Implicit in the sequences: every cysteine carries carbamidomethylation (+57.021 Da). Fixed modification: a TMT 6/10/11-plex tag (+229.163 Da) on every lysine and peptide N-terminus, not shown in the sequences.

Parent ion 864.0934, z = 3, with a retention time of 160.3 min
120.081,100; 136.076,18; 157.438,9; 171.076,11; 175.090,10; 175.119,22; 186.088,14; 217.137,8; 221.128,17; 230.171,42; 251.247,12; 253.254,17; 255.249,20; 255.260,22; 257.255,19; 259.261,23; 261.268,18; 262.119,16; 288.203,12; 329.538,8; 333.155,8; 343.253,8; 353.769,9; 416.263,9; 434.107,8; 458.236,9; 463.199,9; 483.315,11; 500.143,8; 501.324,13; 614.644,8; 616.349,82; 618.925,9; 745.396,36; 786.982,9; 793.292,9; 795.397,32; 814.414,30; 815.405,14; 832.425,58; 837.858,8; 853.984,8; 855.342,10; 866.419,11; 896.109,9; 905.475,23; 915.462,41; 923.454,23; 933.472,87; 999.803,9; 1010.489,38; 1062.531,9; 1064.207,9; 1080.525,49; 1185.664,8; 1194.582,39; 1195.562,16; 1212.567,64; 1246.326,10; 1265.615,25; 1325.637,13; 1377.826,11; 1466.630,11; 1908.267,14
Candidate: LGTDESTFNAIMASQSYEQLR, probability 0.99
Elemental formula: C108[13C]4H177N28[15N]O39S | Calculated mass: 2589.2584 Da | Precursor mass error: -0.0 ppm | Explained intensity: 65% | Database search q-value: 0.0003 | Organism: Mytilus galloprovincialis | Measured neutral mass: 2589.258 Da | Stretches of unproven order: G2-T3, F8-N9, M12-A13, S16-E18
Fragment matches:
120.081,100 <imm(F)>; 136.076,18 <imm(Y)>; 157.438,9 <?>; 171.076,11 <?>; 175.090,10 <?>; 175.119,22 <y1>; 186.088,14 <int. NA>; 217.137,8 <?>; 221.128,17 <?>; 230.171,42 <tag ion>; 251.247,12 <?>; 253.254,17 <?>; 255.249,20 <?>; 255.260,22 <?>; 257.255,19 <?>; 259.261,23 <?>; 261.268,18 <?>; 262.119,16 <int. FN>; 288.203,12 <y2>; 329.538,8 <?>; 333.155,8 <int. FNA>; 343.253,8 <b1>; 353.769,9 <?>; 416.263,9 <y3>; 434.107,8 <?>; 458.236,9 <?>; 463.199,9 <?>; 483.315,11 <b3-H2O>; 500.143,8 <?>; 501.324,13 <b3>; 614.644,8 <?>; 616.349,82 <b4>; 618.925,9 <?>; 745.396,36 <b5>; 786.982,9 <?>; 793.292,9 <?>; 795.397,32 <y6>; 814.414,30 <b6-H2O>; 815.405,14 <?>; 832.425,58 <b6>; 837.858,8 <?>; 853.984,8 <?>; 855.342,10 <?>; 866.419,11 <?>; 896.109,9 <?>; 905.475,23 <a7>; 915.462,41 <b7-H2O>; 923.454,23 <y7>; 933.472,87 <b7>; 999.803,9 <?>; 1010.489,38 <y8>; 1062.531,9 <b8-H2O>; 1064.207,9 <?>; 1080.525,49 <?>; 1185.664,8 <?>; 1194.582,39 <b9>; 1195.562,16 <?>; 1212.567,64 <y10>; 1246.326,10 <?>; 1265.615,25 <b10>; 1325.637,13 <y11>; 1377.826,11 <?>; 1466.630,11 <?>; 1908.267,14 <?>

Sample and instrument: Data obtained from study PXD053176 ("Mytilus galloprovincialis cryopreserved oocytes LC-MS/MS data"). The sample originates from Mytilus galloprovincialis. Conditions of this sample: material: oocytes; multiplexed conditions: seawater control, DMSO 1.5 M, ethylene glycol 1.5 M, each cryoprotectant with flash freezing or monitored slow freezing; fraction: 4. The peptides result from digestion with trypsin. Spectrometer: LTQ Orbitrap Elite.